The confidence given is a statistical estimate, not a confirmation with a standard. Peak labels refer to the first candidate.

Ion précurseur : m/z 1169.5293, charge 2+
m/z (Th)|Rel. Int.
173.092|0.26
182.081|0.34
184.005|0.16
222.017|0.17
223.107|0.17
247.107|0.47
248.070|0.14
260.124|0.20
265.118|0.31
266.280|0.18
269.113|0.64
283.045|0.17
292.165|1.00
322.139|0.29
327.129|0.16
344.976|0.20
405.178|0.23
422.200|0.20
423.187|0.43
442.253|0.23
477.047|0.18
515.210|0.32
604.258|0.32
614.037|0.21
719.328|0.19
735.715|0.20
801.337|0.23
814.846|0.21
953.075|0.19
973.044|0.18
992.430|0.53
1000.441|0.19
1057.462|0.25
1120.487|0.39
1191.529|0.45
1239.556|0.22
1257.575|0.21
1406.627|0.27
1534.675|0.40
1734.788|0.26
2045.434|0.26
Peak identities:
182.08,y1+
269.11,y2+
604.26,y5+
719.33,b7+
992.43,b10+
1120.49,b11+
1191.53,b12+
1406.63,b14+
1534.68,b15+
1734.79,b17+
423.19,y4-H2O+
322.14,a3+
260.12,int TAS
515.21,int PSGSAD
Leading candidate: GEYKPSGSADQASQQSLYTASY [90%]
Modifications: none | Molecular formula: C100H148N26O39 | Calculated monoisotopic mass: 2337.0397 Da | Explained intensity: 43% | Cleavages seen: 9 of 21 | Source protein: Fructose-bisphosphate aldolase B (aldob, P53447) | Location: 341-362 | Protein's organism: Sparus aurata | Measured neutral mass: 2337.044 Da | Specificity: one end was not made by the enzyme

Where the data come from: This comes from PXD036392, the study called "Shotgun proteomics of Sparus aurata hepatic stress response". The sample was prepared from Sparus aurata. Protein cleavage by trypsin. The instrument was Q Exactive.